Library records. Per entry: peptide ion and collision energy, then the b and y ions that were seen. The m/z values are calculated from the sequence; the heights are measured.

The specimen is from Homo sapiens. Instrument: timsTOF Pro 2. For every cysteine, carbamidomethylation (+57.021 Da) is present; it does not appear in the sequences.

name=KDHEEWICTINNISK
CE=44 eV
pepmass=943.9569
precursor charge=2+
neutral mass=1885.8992
       m/z     I(rel)      label
--------------------------------
   347.229         93        y3+
   381.188         71        b3+
   510.231         80        b4+
   575.315         90        y5+
   639.273         75        b5+
   789.446         89        y7+
   825.353         92        b6+
   938.437         55        b7+
   949.477        100        y8+
  1098.467         46        b8+
  1312.599         39       b10+
  1377.683         97       y11+

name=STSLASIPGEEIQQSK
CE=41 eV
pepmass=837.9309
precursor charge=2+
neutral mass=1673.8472
       m/z     I(rel)      label
--------------------------------
   276.119         26        b3+
   362.203         25        y3+
   389.203         28        b4+
   460.240         45        b5+
   490.262         24        y4+
   547.272         11        b6+
   603.346         35        y5+
   732.389         14        y6+
   918.453         48        y8+
  1015.505        100        y9+
  1128.589         25       y10+
  1215.622         19       y11+
  1286.659         24       y12+

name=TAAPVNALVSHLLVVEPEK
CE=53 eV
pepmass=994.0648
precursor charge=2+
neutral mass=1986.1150
       m/z     I(rel)      label
--------------------------------
   341.182         72        b4+
   373.208         45        y3+
   440.250         63        b5+
   502.251         57        y4+
   554.293         39        b6+
   601.319         40        y5+
   625.330         37        b7+
   700.388        100        y6+
   738.414         70        b8+
   924.515         27       b10+
   926.556         28        y8+
  1063.615         55        y9+
  1150.647         61       y10+
  1174.658         38       b12+
  1249.715         49       y11+
  1362.799         45       y12+
  1386.810         55       b14+
  1547.879         28       y14+

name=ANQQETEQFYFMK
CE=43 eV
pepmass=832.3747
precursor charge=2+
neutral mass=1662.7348
       m/z     I(rel)      label
--------------------------------
   314.146         26        b3+
   425.222        100        y3+
   571.247         38        b5+
   588.285         78        y4+
   672.295         31        b6+
   735.353         30        y5+
   801.337         10        b7+
   929.396         48        b8+
   992.455         41        y7+
  1093.502         22        y8+
  1222.545         96        y9+

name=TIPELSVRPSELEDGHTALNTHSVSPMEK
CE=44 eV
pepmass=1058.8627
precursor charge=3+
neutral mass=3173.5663
       m/z     I(rel)      label
--------------------------------
   504.249         77        y4+
   591.281         80        y5+
   690.349         45        y6+
   707.853         51      y13++
   777.381         42        y7+
   931.468         74      b17++
  1015.488         46        y9+
  1131.074        100      b21++
  1480.725         99      y27++
  1514.738         27      b28++

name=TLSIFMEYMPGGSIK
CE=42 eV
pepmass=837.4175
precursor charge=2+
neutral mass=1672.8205
       m/z     I(rel)      label
--------------------------------
   302.171         54        b3+
   347.229         79        y3+
   415.255         63        b4+
   558.325         93        y6+
   562.324         57        b5+
   689.365          7        y7+
   693.364         73        b6+
   822.407         62        b7+
   852.428         79        y8+
   981.471        100        y9+
  1112.511         54       y10+
  1116.510         71        b9+
  1259.580         28       y11+
  1459.696         47       y13+
  1572.780          7       y14+

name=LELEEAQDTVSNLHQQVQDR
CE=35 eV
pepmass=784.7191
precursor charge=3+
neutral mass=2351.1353
       m/z     I(rel)      label
--------------------------------
   243.134         60        b2+
   356.218         56        b3+
   418.204         25        y3+
   455.728         82       y7++
   485.261         41        b4+
   517.273         33        y4+
   612.808         47      y10++
   645.331         86        y5+
   662.342         20      y11++
   685.340         20        b6+
   712.866         44      y12++
   770.379         77      y13++
   773.390         25        y6+
   813.399         27        b7+
   834.408         49      y14++
   869.927         44      y15++
   910.449         37        y7+
   934.448         84      y16++
   998.970         98      y17++
  1023.533         32        y8+
  1055.512        100      y18++
  1137.576         42        y9+
  1323.676         25       y11+

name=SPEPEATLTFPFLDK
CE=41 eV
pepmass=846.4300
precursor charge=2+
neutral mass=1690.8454
       m/z     I(rel)      label
--------------------------------
   314.135         89        b3+
   375.224          6        y3+
   522.292         82        y4+
   540.230         96        b5+
   619.345         87        y5+
   712.315         46        b7+
   766.413         45        y6+
   867.461         30        y7+
   980.545         34        y8+
  1073.515         48       b10+
  1081.593         71        y9+
  1152.630        100       y10+
  1281.672         31       y11+
  1378.725         55       y12+

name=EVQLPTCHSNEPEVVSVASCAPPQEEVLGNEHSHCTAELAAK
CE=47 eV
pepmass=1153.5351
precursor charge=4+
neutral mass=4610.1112
       m/z     I(rel)      label
--------------------------------
   357.177         47        b3+
   402.271         54        y4+
   470.261         50        b4+
   761.336         48      b13++
   762.847         58      y14++
   903.920         35      b16++
  1032.489         58      b19++
  1052.483         51        b9+
  1061.995         46      y19++
  1087.520         68       y10+
  1112.504         49      b20++
  1148.023         51      b21++
  1159.047         62      y21++
  1194.566         47      y22++
  1224.579         60       y11+
  1274.581         43      y23++
  1295.568         27       b11+
  1318.097         60      y24++
  1353.616        100      y25++
  1353.622         13       y12+

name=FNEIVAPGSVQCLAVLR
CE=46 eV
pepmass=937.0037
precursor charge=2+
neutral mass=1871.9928
       m/z     I(rel)      label
--------------------------------
   288.203         39        y2+
   387.271         27        y3+
   391.161         62        b3+
   458.309         60        y4+
   504.245         90        b4+
   603.314        100        b5+
   674.351         45        b6+
   771.404         82        b7+
   859.482         27        y7+
   958.550         55        y8+
  1045.582         22        y9+
  1199.656         45       y11+
  1270.694         22       y12+

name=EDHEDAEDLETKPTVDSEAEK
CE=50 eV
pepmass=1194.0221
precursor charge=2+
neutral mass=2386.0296
       m/z     I(rel)      label
--------------------------------
   382.136        100        b3+
   476.235         48        y4+
   511.178         63        b4+
   563.267         68        y5+
   626.205         62        b5+
   678.294         47        y6+
   697.242         51        b6+
   777.362         43        y7+
   941.312         36        b8+
   975.463         44        y9+
  1054.396         32        b9+
  1183.439         38       b10+
  1204.606         43       y11+
  1284.486         69       b11+